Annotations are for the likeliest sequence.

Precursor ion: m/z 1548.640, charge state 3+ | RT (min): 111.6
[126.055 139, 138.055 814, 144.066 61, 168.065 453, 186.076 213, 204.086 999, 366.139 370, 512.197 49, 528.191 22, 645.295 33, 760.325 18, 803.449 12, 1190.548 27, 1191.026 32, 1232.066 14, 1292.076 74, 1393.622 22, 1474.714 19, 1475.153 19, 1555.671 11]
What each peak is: none
Putative peptide: unassigned
Precursor neutral mass: 4642.898 Da

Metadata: The material is from Mus musculus. The proteins had been digested by trypsin.